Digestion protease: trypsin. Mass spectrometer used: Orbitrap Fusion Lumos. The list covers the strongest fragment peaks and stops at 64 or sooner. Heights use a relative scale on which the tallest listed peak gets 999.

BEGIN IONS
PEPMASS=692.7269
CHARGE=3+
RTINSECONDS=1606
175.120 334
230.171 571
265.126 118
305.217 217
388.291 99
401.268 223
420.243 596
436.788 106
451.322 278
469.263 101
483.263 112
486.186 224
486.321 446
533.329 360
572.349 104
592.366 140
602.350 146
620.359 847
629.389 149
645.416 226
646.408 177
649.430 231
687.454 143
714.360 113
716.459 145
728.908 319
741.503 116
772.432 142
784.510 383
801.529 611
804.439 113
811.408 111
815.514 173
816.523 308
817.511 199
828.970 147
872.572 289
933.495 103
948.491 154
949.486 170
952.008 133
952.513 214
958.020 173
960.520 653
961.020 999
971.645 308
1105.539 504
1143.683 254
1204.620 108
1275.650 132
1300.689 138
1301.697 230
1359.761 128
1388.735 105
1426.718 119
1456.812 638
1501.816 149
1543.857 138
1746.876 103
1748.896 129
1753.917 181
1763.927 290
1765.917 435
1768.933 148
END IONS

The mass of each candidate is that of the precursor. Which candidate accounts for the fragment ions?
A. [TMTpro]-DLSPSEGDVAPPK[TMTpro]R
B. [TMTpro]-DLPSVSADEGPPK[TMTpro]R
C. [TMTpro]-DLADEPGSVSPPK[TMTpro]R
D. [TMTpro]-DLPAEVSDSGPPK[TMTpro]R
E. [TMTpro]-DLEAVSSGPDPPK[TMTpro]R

A
Matched b and y ions stand at 23 for A, 10 for B, 9 for C, 9 for D and 9 for E.

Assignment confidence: 0.99
Annotation: 175.12 (y1), 801.53 (y4), 401.27 (y4++), 872.57 (y5), 436.79 (y5++), 971.65 (y6), 486.32 (y6++), 1143.68 (y8), 572.35 (y8++), 1359.76 (y10), 1456.81 (y11), 728.91 (y11++), 1543.86 (y12), 772.43 (y12++), 828.97 (y13++), 420.24 (b1), 533.33 (b2), 620.36 (b3), 804.44 (b5), 933.50 (b6), 1105.54 (b8), 1204.62 (b9), 1275.65 (b10), 687.45 (y3-NH3), 784.51 (y4-NH3), 602.35 (b3-H2O), 592.37 (a3), 486.19 (int. PSEGD), 305.22 (cleaved tag)